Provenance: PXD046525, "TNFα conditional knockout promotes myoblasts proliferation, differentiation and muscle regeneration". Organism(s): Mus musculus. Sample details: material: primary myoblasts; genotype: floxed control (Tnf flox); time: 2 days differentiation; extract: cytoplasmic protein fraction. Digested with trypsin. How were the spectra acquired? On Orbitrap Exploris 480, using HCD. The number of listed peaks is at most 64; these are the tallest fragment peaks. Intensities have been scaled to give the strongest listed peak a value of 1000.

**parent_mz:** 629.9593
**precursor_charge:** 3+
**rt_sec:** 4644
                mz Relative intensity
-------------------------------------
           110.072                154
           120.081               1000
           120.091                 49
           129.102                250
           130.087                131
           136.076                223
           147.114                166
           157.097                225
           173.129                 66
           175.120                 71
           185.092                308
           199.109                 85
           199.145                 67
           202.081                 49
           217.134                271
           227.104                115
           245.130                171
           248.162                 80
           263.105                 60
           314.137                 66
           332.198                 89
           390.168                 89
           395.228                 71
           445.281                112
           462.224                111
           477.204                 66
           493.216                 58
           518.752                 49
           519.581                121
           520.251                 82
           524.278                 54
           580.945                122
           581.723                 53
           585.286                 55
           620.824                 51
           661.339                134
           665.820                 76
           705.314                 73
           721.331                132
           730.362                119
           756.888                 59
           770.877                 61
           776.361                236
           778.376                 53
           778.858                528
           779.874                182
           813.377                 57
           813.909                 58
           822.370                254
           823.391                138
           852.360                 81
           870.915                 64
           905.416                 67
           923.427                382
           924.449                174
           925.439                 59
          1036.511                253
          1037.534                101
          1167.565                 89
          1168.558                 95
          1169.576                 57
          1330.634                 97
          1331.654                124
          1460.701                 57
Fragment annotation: 110.072 (imm H), 120.081 (imm F), 129.102 (y1-H2O), 130.087 (y1-NH3), 136.076 (imm Y), 147.114 (y1), 157.097 (int(PS-CO)), 185.092 (int(PS)), 199.109 (int(PE-CO)), 217.134 (a2), 227.104 (int(PE)), 245.130 (b2), 248.162 (y2), 263.105 (int(FD)), 314.137 (int(SPE)), 390.168 (int(PEY)), 395.228 (y3), 462.224 (y7 2+), 477.204 (int(SPEY)), 518.752 (y8 2+), 519.581 (y12 3+), 524.278 (y4), 661.339 (y5), 665.820 (y10 2+), 721.331 (b6), 776.361 (y6), 778.858 (y12 2+), 813.377 (y13-H2O 2+), 822.370 (y13 2+), 852.360 (b7), 870.915 (y14 2+), 905.416 (y7-H2O), 923.427 (y7), 1036.511 (y8), 1167.565 (y9), 1330.634 (y10)
First choice: FPSPEYMIFDHEFTK
Confidence in the match: confident, 99%
Other contenders: -
PTMs: none
Molecular formula: C90H122N18O25S
Theoretical neutral mass: 1886.8549 Da
Error: +0.6 ppm
Share of listed intensity explained: 73%
Bond coverage: 13 of 14
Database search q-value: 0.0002
Protein: General vesicular transport factor p115 (Uso1, Q9Z1Z0)
Protein's organism: Mus musculus
Precursor neutral mass: 1886.856 Da
Specificity: one end was not made by the enzyme